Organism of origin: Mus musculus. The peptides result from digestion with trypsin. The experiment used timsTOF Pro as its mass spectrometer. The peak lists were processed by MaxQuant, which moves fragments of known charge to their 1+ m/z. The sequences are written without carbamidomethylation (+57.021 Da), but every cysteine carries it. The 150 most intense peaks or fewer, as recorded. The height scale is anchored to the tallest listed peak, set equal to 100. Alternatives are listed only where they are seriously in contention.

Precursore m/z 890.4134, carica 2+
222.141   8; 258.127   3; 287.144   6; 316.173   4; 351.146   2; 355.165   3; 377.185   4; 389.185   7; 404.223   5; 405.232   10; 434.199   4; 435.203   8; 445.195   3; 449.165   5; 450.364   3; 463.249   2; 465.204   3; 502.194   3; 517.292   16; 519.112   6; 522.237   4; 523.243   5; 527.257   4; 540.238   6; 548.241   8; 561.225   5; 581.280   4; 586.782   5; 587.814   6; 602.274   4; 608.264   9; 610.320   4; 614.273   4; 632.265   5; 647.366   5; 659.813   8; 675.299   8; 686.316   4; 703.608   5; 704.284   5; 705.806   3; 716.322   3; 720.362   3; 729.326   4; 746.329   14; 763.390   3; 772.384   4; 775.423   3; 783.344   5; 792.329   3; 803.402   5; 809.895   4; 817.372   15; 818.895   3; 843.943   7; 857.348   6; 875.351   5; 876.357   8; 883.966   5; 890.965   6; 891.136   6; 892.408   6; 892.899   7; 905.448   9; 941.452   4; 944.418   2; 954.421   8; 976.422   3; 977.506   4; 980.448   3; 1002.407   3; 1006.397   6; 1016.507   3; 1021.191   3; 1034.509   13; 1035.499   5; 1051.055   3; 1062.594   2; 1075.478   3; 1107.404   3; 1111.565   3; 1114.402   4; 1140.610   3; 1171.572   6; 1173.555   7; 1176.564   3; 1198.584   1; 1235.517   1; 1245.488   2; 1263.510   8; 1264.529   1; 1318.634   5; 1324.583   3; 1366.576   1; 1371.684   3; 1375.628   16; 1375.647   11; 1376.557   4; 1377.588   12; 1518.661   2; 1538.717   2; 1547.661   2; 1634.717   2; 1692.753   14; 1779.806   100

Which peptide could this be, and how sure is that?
{"SGPYGFHEMQELWAK": 0.99}

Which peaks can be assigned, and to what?
404.223,y3
905.448,y7
1034.509,y8
1171.572,y9
1318.634,y10
659.813,y10++
1375.647,y11
1538.717,y12
1692.753,y14
746.329,b7
1006.397,b9
1263.510,b11
632.265,b11++
817.372,b14++
1016.507,y8-H2O
857.348,b8-H2O
1245.488,b11-H2O
1235.517,a11
602.274,PYGFH internal